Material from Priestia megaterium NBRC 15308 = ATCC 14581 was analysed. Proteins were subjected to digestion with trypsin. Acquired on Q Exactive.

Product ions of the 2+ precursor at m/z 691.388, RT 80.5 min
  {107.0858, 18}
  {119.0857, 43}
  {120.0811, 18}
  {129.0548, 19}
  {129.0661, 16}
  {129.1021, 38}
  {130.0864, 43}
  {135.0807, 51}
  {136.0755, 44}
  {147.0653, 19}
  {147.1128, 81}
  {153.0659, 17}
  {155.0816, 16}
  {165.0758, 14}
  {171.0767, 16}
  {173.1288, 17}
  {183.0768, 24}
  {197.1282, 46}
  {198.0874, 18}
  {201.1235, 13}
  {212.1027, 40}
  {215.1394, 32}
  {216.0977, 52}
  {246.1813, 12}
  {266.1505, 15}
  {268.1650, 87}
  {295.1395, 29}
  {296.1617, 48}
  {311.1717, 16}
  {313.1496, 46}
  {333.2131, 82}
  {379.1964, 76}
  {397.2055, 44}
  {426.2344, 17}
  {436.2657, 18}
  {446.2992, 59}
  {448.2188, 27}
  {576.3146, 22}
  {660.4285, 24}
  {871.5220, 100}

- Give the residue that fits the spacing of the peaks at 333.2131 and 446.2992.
  The separation is 113.0861, consistent with leucine or isoleucine (L/I) at residue mass 113.0841.

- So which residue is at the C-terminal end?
  K, that is, lysine.

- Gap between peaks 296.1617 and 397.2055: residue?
  They sit 101.0438 apart, and that matches threonine (T) (residue mass 101.0477).

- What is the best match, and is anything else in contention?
  (-17.03)-QAITNPNTIISVK 0.99

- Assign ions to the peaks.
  [(871.5220, "y8"), (268.1650, "a3"), (333.2131, "y3"), (147.1128, "y1"), (379.1964, "b4-H2O"), (446.2992, "y4"), (216.0977, "internal TN"), (296.1617, "b3"), (197.1282, "internal IT-H2O"), (313.1496, "internal TNP"), (397.2055, "b4"), (130.0864, "y1-NH3"), (212.1027, "internal NP"), (129.1021, "y1-H2O"), (215.1394, "internal IT"), (295.1395, "internal TNP-H2O"), (660.4285, "y6"), (183.0768, "b2"), (436.2657, "y8^2"), (198.0874, "internal TN-H2O"), (426.2344, "internal ITNP"), (173.1288, "internal IS-CO"), (155.0816, "a2"), (201.1235, "internal IS"), (246.1813, "y2")]